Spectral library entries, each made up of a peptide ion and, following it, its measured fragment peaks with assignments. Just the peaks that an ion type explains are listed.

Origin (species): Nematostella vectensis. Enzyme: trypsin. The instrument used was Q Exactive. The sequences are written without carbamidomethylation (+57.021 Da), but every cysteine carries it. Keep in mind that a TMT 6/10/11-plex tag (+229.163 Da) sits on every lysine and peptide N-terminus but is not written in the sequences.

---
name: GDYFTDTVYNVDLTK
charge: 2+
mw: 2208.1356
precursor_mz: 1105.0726
mz: [120.081, 136.075, 230.169, 376.274, 402.217, 477.322, 565.279, 590.406, 684.353, 705.433, 712.345, 813.397, 918.544, 928.421, 1029.471, 1081.607, 1128.533, 1281.722, 1291.604, 1405.639, 1619.735]
intensity: [6, 7, 100, 41, 28, 20, 12, 26, 7, 11, 9, 5, 7, 28, 13, 15, 14, 9, 8, 6, 10]
ion: ["immonium F", "immonium Y", "whole tag", "y1", "b2", "y2", "b3", "y3", "a4", "y4", "b4", "b5", "y6", "b6", "b7", "y7", "b8", "y9", "b9", "b10", "b12"]
ID confidence: near certain, 99%